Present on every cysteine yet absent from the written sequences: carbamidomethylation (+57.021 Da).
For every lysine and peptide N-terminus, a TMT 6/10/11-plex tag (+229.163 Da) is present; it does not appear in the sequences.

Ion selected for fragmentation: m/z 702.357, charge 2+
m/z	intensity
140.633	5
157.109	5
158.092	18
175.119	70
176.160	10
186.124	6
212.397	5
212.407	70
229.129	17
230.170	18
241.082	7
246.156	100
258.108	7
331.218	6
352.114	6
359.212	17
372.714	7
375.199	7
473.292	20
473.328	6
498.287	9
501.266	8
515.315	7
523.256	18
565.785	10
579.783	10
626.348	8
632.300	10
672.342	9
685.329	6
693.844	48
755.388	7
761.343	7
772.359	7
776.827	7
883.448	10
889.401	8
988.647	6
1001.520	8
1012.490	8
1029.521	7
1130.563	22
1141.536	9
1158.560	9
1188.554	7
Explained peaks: 175.12 y1; 246.16 y2; 375.20 y3; 632.30 y5; 761.34 y6; 889.40 y7; 523.26 y8(2+); 359.21 b1; 515.32 b2; 1029.52 b6; 1158.56 b7; 579.78 b7(2+); 157.11 y1-H2O; 158.09 y1-NH3; 229.13 y2-NH3; 498.29 b2-NH3; 626.35 b3-NH3; 755.39 b4-NH3; 883.45 b5-NH3; 1012.49 b6-NH3; 1141.54 b7-NH3; 331.22 a1; 1001.52 a6; 1130.56 a7; 693.84 parent-NH3(2+); 258.11 internal QE; 230.17 cleaved tag
Putative peptide: ERQEQEEAR (99%)
Calculated mass: 1402.7004 Da; Matched intensity: 70%; Bond coverage: 7 of 8; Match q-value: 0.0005; Organism: Mus musculus; Measured neutral mass: 1402.699 Da

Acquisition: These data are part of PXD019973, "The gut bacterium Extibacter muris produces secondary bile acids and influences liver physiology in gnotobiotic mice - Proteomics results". The sample derives from Mus musculus. Sample details: material: liver. The enzyme used for digestion was trypsin. Mass spectrometer used: Q Exactive HF.